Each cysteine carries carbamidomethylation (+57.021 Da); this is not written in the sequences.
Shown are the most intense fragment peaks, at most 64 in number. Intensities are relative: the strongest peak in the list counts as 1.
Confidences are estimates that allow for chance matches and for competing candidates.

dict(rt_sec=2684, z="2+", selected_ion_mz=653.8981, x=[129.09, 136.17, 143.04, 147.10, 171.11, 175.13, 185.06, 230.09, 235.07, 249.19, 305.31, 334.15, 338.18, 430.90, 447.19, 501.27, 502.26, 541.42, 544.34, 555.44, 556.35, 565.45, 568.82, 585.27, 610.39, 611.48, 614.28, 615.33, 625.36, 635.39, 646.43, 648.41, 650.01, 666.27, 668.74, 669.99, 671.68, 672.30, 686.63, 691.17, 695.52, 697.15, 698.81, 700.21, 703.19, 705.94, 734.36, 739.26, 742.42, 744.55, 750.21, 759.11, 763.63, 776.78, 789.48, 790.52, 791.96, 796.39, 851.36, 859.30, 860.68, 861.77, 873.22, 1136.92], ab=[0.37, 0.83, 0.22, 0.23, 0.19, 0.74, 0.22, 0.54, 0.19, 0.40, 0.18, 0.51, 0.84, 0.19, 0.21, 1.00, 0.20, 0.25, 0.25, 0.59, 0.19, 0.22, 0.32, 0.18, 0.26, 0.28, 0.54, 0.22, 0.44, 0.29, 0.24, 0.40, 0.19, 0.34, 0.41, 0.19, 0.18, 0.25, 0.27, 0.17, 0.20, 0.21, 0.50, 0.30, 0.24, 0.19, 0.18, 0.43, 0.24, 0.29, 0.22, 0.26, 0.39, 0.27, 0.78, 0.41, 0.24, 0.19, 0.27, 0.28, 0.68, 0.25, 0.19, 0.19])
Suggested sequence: AVYIAPHPLVVK 99%
Mods: none | Calculated mass: 1305.7809 Da | Backbone bonds with an ion: 6 of 11 | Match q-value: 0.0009 | Source protein: Activating signal cointegrator 1 complex subunit 3 family 1 ASCC3L1, putative (TGME49_223390, S8G5E6) | Measured neutral mass: 1305.782 Da | Residues the ladder does not order: A1-V2, P6-H7, P8-V11
Assigned peaks: 147.10 y(1), 555.44 y(5), 789.48 y(7), 860.68 y(8), 430.90 y(8)^2, 1136.92 y(10), 568.82 y(10)^2, 171.11 b(2), 334.15 b(3), 447.19 b(4), 129.09 y(1)-18, 734.36 b(7)-18, 143.04 a(2), 136.17 immonium Y, 556.35 y(5) 13C, 790.52 y(7) 13C, 861.77 y(8) 13C

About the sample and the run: Species sampled: Toxoplasma gondii. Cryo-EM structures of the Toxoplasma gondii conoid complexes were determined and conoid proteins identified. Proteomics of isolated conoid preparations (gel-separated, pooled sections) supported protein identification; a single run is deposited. The protease used was trypsin. For these measurements the instrument was Orbitrap Eclipse. MS2 resolution: low (0.5 m/z tolerance).